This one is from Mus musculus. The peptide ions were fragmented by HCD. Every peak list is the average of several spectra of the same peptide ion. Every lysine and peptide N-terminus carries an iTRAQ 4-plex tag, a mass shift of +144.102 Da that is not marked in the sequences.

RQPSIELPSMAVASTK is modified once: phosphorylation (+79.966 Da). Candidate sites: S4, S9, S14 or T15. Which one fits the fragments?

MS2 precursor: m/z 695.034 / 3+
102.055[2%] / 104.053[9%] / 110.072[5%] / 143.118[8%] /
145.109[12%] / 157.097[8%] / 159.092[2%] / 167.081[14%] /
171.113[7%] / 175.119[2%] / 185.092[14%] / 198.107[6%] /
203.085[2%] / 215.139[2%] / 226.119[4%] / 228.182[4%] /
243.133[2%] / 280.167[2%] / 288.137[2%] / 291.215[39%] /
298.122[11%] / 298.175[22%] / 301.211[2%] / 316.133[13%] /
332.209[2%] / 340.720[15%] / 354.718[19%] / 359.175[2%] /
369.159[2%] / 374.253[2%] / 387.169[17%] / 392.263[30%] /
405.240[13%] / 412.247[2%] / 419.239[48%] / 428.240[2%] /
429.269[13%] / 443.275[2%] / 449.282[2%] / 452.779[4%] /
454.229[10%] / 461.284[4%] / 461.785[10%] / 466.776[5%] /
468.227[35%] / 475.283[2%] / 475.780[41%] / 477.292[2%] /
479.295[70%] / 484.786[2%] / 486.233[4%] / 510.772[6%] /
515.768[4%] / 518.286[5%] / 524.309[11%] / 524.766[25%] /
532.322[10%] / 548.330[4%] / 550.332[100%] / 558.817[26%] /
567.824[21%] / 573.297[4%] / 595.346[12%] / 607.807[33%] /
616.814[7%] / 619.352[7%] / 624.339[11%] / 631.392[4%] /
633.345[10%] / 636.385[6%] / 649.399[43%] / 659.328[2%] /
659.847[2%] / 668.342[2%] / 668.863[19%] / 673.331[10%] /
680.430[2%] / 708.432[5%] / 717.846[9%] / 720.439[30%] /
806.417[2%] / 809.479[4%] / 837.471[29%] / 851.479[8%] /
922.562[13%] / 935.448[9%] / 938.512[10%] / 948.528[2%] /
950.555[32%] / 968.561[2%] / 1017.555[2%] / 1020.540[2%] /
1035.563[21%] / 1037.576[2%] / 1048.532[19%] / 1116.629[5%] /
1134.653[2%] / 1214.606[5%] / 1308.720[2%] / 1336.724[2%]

It is on S4, making the peptide RQPS[Phospho]IELPSMAVASTK. The assignment to S4 agrees with b6 2+ at 468.227, b7 2+ at 524.766 and y9 at 1035.563, while the assignment to S9 does not. The ion evidence from y3 at 479.295, y4 at 550.332 and y5 at 649.399 matches a modified S4 and not a modification on S14. On the basis of y3 at 479.295, y4 at 550.332 and y5 at 649.399, the site that fits is S4, not T15.

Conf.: 99%
Matched peaks: imm(E) at 102.06; imm(M) at 104.05; internal AV-CO at 143.12; whole tag at 145.11; internal PS-CO at 157.10; internal PS-H2O at 167.08; internal AV at 171.11; internal PS at 185.09; internal MA at 203.09; b2 2+ at 215.14; internal QP at 226.12; internal IE at 243.13; y1 at 291.22; internal PSM-H2O at 298.12; b4-H3PO4 2+ at 298.18; b1 at 301.21; internal PSM at 316.13; b5-H3PO4 2+ at 354.72; y2-H2O at 374.25; internal PSMA at 387.17; y2 at 392.26; b2-NH3 at 412.25; b6-H3PO4 2+ at 419.24; b2 at 429.27; y3-H2O at 461.28; b6 2+ at 468.23; b7-H3PO4 2+ at 475.78; y3 at 479.30; internal PSMAV at 486.23; b7-H2O 2+ at 515.77; y9 2+ at 518.29; b8-H3PO4 2+ at 524.31; b7 2+ at 524.77; y4-H2O at 532.32; y4 at 550.33; b9-H3PO4 2+ at 567.82; b8 2+ at 573.30; b4-H3PO4 at 595.35; b9-H2O 2+ at 607.81; b9 2+ at 616.81; y5-H2O at 631.39; b10-H3PO4 2+ at 633.35; y5 at 649.40; b11-H3PO4 2+ at 668.86; b10-H2O 2+ at 673.33; b5-H3PO4 at 708.43; b11 2+ at 717.85; y6 at 720.44; b6-H3PO4 at 837.47; y7 at 851.48; b6 at 935.45; y8 at 938.51; b7-H3PO4 at 950.56; y9-H2O at 1017.56; a7 at 1020.54; y9 at 1035.56; b7 at 1048.53; b9-H2O at 1214.61; b11-H3PO4 at 1336.72